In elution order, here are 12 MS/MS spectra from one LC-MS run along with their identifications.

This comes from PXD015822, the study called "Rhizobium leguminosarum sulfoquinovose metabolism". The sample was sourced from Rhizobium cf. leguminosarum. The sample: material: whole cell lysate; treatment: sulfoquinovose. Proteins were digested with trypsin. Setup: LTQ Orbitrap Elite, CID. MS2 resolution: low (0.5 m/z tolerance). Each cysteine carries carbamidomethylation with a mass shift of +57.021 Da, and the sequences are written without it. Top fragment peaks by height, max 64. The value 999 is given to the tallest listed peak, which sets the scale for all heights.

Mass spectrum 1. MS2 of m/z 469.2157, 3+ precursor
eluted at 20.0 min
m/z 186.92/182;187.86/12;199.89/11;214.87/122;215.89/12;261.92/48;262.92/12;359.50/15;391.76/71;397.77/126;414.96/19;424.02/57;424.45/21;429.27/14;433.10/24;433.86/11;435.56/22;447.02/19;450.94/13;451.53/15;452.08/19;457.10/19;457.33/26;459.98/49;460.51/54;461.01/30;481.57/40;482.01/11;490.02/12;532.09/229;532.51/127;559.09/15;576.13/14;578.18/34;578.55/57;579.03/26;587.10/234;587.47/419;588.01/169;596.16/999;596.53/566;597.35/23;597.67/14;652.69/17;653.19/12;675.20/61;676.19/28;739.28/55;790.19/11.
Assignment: TLQTDEGAHYDR
Confidence: 0.99
Ion assignments:
m/z 214.87: b2
m/z 424.45: y7^2
m/z 481.57: y8^2
m/z 532.09: y9^2
m/z 587.47: y10-H2O^2
m/z 596.16: y10^2

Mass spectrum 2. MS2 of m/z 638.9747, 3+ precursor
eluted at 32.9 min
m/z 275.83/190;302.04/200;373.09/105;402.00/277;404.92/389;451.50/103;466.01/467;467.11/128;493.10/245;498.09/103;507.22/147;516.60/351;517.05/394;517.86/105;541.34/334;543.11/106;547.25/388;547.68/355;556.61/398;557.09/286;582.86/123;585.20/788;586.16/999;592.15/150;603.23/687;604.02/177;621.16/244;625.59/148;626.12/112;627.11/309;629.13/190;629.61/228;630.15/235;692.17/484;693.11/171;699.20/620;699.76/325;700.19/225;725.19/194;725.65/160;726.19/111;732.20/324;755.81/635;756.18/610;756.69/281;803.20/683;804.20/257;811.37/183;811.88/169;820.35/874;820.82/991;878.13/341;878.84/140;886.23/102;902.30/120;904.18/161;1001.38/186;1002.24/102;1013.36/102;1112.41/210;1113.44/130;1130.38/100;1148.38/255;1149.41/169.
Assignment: CDELERPLVAEHYQR
Confidence: 0.99
Ion assignments:
m/z 275.83: b2
m/z 402.00: b6^2 or y6^2
m/z 404.92: b3
m/z 451.50: y7^2
m/z 466.01: y3
m/z 467.11: y3 isotope
m/z 507.22: b8^2
m/z 547.25: y13^3
m/z 556.61: y9^2 or b9^2
m/z 585.20: y4-H2O
m/z 592.15: b10^2
m/z 603.23: y4
m/z 629.13: b5-H2O
m/z 699.20: y11^2
m/z 725.19: b12^2
m/z 732.20: y5
m/z 755.81: y12^2
m/z 803.20: y6 or b6
m/z 820.82: y13^2
m/z 878.13: y14^2
m/z 902.30: y7
m/z 1013.36: b8
m/z 1112.41: y9 or b9

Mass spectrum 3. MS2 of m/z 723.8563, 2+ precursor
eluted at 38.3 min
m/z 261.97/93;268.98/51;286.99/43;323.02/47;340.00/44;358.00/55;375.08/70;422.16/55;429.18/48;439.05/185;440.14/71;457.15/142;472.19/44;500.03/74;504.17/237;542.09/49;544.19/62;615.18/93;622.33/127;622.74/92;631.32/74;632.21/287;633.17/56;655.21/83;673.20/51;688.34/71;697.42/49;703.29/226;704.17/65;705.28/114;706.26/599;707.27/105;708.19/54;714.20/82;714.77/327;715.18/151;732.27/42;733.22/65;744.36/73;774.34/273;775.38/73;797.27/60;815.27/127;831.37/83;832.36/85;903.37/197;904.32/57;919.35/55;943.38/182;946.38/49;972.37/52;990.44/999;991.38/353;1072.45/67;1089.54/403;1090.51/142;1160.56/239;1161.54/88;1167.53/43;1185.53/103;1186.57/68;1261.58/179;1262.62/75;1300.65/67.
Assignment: GQTAVSEAAQEIDK
Confidence: 0.99
Ion assignments:
m/z 261.97: y2
m/z 268.98: b3-H2O
m/z 286.99: b3
m/z 340.00: b4-H2O
m/z 375.08: y3
m/z 429.18: a5
m/z 439.05: b5-H2O
m/z 457.15: b5
m/z 504.17: y4
m/z 544.19: b6
m/z 615.18: y5-NH3
m/z 622.33: y12-H2O^2
m/z 631.32: y12^2
m/z 632.21: y5
m/z 633.17: y5 isotope
m/z 655.21: b7-H2O
m/z 673.20: b7
m/z 703.29: y6
m/z 704.17: y6 isotope
m/z 714.77: parent-H2O^2
m/z 744.36: b8
m/z 774.34: y7
m/z 775.38: y7 isotope
m/z 797.27: b9-H2O
m/z 815.27: b9
m/z 903.37: y8
m/z 904.32: y8 isotope
m/z 943.38: b10
m/z 972.37: y9-H2O
m/z 990.44: y9
m/z 991.38: y9 isotope
m/z 1089.54: y10
m/z 1090.51: y10 isotope
m/z 1160.56: y11
m/z 1161.54: y11 isotope
m/z 1167.53: b12-H2O
m/z 1185.53: b12
m/z 1186.57: b12 isotope
m/z 1261.58: y12
m/z 1262.62: y12 isotope
m/z 1300.65: b13

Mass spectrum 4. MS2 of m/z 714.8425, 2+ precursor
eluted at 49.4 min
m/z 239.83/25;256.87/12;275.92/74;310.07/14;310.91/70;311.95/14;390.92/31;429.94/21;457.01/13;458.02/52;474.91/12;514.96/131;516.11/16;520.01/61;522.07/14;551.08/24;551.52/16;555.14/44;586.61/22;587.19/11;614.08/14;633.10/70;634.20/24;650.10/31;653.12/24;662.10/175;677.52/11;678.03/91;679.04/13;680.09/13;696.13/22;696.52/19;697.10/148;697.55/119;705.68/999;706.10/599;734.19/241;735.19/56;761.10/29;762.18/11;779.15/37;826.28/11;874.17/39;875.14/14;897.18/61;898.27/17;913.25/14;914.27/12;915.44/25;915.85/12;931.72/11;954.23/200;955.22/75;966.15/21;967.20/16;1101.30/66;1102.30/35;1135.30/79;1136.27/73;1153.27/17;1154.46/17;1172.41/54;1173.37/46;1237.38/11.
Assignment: QQAFGYTLEDTR
Confidence: 0.99
Ion assignments:
m/z 239.83: b2-NH3
m/z 275.92: y2
m/z 310.91: b3-NH3
m/z 390.92: y3
m/z 458.02: b4-NH3
m/z 514.96: b5-NH3
m/z 516.11: b5-NH3 isotope
m/z 520.01: y4
m/z 551.08: y9^2
m/z 586.61: y10^2
m/z 633.10: y5
m/z 634.20: y5 isotope
m/z 678.03: b6-NH3
m/z 679.04: b6-NH3 isotope
m/z 705.68: parent-H2O^2
m/z 734.19: y6
m/z 735.19: y6 isotope
m/z 779.15: b7-NH3
m/z 897.18: y7
m/z 898.27: y7 isotope
m/z 954.23: y8
m/z 955.22: y8 isotope
m/z 1101.30: y9
m/z 1102.30: y9 isotope
m/z 1135.30: b10-H2O
m/z 1172.41: y10
m/z 1173.37: y10 isotope

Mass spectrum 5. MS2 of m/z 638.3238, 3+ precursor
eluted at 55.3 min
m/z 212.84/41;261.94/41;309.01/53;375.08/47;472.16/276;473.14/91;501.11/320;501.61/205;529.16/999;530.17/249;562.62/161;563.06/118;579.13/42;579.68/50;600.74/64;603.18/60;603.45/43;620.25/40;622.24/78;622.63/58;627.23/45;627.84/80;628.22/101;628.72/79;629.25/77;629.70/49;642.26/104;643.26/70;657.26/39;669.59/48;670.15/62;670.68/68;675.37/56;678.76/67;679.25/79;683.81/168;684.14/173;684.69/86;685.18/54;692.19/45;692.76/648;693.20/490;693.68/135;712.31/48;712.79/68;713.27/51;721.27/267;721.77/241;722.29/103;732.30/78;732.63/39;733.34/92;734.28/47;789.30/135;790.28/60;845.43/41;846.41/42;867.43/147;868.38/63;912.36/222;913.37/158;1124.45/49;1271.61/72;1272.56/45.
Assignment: LLAHYEANPDFIGPAER
Confidence: 0.90
Ion assignments:
m/z 375.08: y3
m/z 472.16: y4
m/z 473.14: y4 isotope
m/z 501.11: y9^2
m/z 529.16: y5
m/z 530.17: y5 isotope
m/z 562.62: b10^2
m/z 627.23: b11-H2O^2
m/z 642.26: y6
m/z 683.81: b12-H2O^2
m/z 692.76: b12^2
m/z 712.31: b13-H2O^2
m/z 721.27: b13^2
m/z 789.30: y7
m/z 790.28: y7 isotope
m/z 912.36: b8
m/z 913.37: b8 isotope
m/z 1124.45: b10
m/z 1271.61: b11
m/z 1272.56: b11 isotope

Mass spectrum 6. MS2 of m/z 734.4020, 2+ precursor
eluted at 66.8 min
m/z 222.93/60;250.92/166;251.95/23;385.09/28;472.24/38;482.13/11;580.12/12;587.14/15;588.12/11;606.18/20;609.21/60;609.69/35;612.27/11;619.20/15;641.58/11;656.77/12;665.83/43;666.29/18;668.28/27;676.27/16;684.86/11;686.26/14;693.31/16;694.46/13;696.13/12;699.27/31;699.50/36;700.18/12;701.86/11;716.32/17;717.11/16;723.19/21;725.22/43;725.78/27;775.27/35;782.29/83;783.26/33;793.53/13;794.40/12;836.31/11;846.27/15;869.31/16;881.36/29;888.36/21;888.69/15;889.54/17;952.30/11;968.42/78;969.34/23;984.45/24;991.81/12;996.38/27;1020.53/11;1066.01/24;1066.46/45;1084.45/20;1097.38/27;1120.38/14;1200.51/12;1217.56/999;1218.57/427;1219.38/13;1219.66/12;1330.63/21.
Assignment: HLPTMLTSDLALR
Confidence: 0.99
Ion assignments:
m/z 222.93: a2
m/z 250.92: b2
m/z 472.24: y4
m/z 609.21: y11^2
m/z 665.83: y12^2
m/z 693.31: b6
m/z 725.22: parent-H2O^2
m/z 775.27: y7
m/z 881.36: b8
m/z 888.36: y8
m/z 968.42: a9
m/z 996.38: b9
m/z 1217.56: y11
m/z 1218.57: y11 isotope
m/z 1330.63: y12

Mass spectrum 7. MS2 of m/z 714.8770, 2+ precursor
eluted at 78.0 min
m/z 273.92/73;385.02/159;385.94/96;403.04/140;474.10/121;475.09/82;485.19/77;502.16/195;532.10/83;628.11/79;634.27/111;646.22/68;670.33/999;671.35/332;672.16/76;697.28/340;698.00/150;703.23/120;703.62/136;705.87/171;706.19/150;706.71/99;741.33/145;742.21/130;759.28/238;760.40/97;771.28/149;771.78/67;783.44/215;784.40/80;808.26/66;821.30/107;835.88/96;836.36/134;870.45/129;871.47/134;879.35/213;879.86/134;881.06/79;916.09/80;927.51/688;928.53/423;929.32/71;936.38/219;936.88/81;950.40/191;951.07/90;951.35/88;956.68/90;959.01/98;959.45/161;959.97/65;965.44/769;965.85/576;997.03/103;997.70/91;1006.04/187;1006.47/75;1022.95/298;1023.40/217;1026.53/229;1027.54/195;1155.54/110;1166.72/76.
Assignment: WSEVGSLPDLVAR
Confidence: 0.99
Ion assignments:
m/z 385.02: b3-H2O
m/z 403.04: b3
m/z 474.10: a4
m/z 485.19: b4-NH3
m/z 502.16: b4
m/z 628.11: b6-H2O
m/z 646.22: b6
m/z 670.33: y6
m/z 671.35: y6 isotope
m/z 705.87: parent-H2O^2
m/z 741.33: b7-H2O
m/z 759.28: b7
m/z 760.40: b7 isotope
m/z 783.44: y7
m/z 784.40: y7 isotope
m/z 870.45: y8
m/z 927.51: y9
m/z 928.53: y9 isotope
m/z 1026.53: y10
m/z 1155.54: y11

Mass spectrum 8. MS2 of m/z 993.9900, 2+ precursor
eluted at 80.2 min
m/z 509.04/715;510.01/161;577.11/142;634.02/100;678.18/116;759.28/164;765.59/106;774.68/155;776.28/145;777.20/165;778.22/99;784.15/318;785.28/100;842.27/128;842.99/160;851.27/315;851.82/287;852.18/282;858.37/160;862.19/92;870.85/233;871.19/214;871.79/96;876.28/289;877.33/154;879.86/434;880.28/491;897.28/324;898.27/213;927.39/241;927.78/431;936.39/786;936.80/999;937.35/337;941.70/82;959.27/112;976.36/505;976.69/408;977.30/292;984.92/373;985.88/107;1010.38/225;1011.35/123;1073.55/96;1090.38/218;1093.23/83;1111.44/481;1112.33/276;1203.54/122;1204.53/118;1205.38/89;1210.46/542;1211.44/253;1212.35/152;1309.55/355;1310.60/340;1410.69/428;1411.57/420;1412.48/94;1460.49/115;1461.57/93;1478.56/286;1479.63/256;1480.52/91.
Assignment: DLGPGHTVVTILCDYGNR
Confidence: 0.99
Ion assignments:
m/z 509.04: y4
m/z 510.01: y4 isotope
m/z 577.11: b6
m/z 678.18: b7
m/z 759.28: b8-H2O
m/z 777.20: b8
m/z 778.22: b8 isotope
m/z 784.15: y6
m/z 785.28: y6 isotope
m/z 851.27: y15^2
m/z 858.37: b9-H2O
m/z 876.28: b9
m/z 877.33: b9 isotope
m/z 879.86: y16^2
m/z 897.28: y7
m/z 898.27: y7 isotope
m/z 936.80: y17^2
m/z 959.27: b10-H2O
m/z 984.92: parent-H2O^2
m/z 1010.38: y8
m/z 1011.35: y8 isotope
m/z 1090.38: b11
m/z 1111.44: y9
m/z 1112.33: y9 isotope
m/z 1203.54: b12
m/z 1210.46: y10
m/z 1211.44: y10 isotope
m/z 1309.55: y11
m/z 1310.60: y11 isotope
m/z 1410.69: y12
m/z 1411.57: y12 isotope
m/z 1478.56: b14
m/z 1479.63: b14 isotope

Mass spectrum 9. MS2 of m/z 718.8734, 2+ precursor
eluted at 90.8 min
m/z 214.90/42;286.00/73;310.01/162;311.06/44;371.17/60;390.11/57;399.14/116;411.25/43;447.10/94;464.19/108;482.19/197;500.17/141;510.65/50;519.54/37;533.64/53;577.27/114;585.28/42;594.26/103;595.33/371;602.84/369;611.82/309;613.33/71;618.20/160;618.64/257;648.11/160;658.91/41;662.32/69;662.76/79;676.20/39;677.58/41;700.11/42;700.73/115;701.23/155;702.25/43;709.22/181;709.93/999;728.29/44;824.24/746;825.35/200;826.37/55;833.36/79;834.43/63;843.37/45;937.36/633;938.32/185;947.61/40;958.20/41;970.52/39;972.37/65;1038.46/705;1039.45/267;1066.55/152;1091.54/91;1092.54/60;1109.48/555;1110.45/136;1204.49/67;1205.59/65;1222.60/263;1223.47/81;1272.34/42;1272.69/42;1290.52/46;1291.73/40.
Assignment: LTLATIDDFGGWK
Confidence: 0.99
Ion assignments:
m/z 214.90: b2
m/z 310.01: b3-H2O
m/z 371.17: a4
m/z 390.11: y3
m/z 399.14: b4
m/z 447.10: y4
m/z 482.19: b5-H2O
m/z 500.17: b5
m/z 577.27: y5-NH3
m/z 585.28: a6
m/z 594.26: y5
m/z 595.33: b6-H2O
m/z 602.84: y11-H2O^2
m/z 611.82: y11^2
m/z 613.33: b6
m/z 662.32: y12^2
m/z 709.22: y6
m/z 709.93: parent-H2O^2
m/z 728.29: b7
m/z 824.24: y7
m/z 843.37: b8
m/z 937.36: y8
m/z 938.32: y8 isotope
m/z 972.37: b9-H2O
m/z 1038.46: y9
m/z 1039.45: y9 isotope
m/z 1109.48: y10
m/z 1110.45: y10 isotope
m/z 1204.49: y11-H2O
m/z 1222.60: y11
m/z 1223.47: y11 isotope
m/z 1290.52: b12

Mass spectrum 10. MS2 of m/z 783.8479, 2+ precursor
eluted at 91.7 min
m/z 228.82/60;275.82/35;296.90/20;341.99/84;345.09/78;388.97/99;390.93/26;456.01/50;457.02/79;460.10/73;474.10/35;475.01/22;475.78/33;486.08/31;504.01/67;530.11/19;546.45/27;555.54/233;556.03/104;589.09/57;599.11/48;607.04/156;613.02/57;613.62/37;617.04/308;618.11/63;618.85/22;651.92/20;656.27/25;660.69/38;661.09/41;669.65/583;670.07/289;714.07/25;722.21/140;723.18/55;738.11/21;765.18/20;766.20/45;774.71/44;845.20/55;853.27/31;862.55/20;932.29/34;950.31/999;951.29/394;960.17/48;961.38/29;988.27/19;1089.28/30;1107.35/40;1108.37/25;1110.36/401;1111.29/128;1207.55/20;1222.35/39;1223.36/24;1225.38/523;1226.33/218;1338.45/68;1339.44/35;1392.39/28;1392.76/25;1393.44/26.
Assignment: DIIDCPMDFDGLR
Confidence: 0.99
Ion assignments:
m/z 341.99: b3
m/z 345.09: y3
m/z 457.02: b4
m/z 460.10: y4
m/z 475.78: y8^2
m/z 555.54: y9^2
m/z 599.11: b5-H2O
m/z 607.04: y5
m/z 617.04: b5
m/z 618.11: b5 isotope
m/z 669.65: y11^2
m/z 714.07: b6
m/z 722.21: y6
m/z 723.18: y6 isotope
m/z 774.71: parent-H2O^2
m/z 845.20: b7
m/z 853.27: y7
m/z 950.31: y8
m/z 951.29: y8 isotope
m/z 960.17: b8
m/z 1089.28: b9-H2O
m/z 1107.35: b9
m/z 1108.37: b9 isotope
m/z 1110.36: y9
m/z 1111.29: y9 isotope
m/z 1222.35: b10
m/z 1223.36: b10 isotope
m/z 1225.38: y10
m/z 1226.33: y10 isotope
m/z 1338.45: y11
m/z 1339.44: y11 isotope
m/z 1392.39: b12

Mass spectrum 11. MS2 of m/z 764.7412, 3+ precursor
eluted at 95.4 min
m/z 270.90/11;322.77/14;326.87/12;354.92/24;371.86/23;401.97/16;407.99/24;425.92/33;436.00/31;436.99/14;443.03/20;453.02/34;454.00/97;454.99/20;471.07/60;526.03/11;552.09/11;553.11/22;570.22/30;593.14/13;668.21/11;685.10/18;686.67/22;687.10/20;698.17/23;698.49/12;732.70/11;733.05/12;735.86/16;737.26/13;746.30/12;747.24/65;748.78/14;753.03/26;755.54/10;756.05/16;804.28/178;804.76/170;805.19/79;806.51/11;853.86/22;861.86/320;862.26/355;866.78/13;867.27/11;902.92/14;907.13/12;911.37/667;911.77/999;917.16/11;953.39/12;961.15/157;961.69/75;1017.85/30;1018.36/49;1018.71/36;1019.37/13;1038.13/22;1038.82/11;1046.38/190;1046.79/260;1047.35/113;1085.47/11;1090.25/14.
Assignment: SLGNVVDPVNLVNHFGLDQVR
Confidence: 0.99
Ion assignments:
m/z 471.07: b5
m/z 570.22: b6
m/z 804.28: y14^2
m/z 862.26: y15^2
m/z 911.77: y16^2
m/z 961.15: y17^2
m/z 1018.36: y18^2
m/z 1046.79: y19^2

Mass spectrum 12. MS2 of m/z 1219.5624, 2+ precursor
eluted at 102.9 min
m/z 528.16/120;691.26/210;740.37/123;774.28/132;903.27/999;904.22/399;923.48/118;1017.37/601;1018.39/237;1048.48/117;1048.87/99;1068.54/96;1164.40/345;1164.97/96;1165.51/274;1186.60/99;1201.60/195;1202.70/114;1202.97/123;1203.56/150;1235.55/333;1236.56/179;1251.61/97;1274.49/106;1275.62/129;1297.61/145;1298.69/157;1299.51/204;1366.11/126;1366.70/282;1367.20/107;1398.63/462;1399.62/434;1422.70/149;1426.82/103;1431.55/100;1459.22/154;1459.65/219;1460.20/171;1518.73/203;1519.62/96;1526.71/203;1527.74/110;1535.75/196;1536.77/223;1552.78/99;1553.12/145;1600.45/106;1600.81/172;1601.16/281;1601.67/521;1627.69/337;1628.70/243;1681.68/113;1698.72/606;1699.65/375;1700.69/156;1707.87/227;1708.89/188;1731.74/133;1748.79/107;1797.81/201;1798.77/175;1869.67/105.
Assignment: LPDPFAVATQYAFNPDNSDEAR
Confidence: 0.90
Ion assignments:
m/z 691.26: y6
m/z 740.37: b7
m/z 903.27: y8
m/z 904.22: y8 isotope
m/z 1017.37: y9
m/z 1018.39: y9 isotope
m/z 1164.40: y10
m/z 1186.60: b11-NH3
m/z 1203.56: b11
m/z 1235.55: y11
m/z 1236.56: y11 isotope
m/z 1274.49: b12
m/z 1398.63: y12
m/z 1399.62: y12 isotope
m/z 1518.73: b14-NH3
m/z 1519.62: b14-NH3 isotope
m/z 1526.71: y13
m/z 1527.74: y13 isotope
m/z 1535.75: b14
m/z 1536.77: b14 isotope
m/z 1627.69: y14
m/z 1628.70: y14 isotope
m/z 1681.68: y15-NH3
m/z 1698.72: y15
m/z 1699.65: y15 isotope
m/z 1797.81: y16
m/z 1798.77: y16 isotope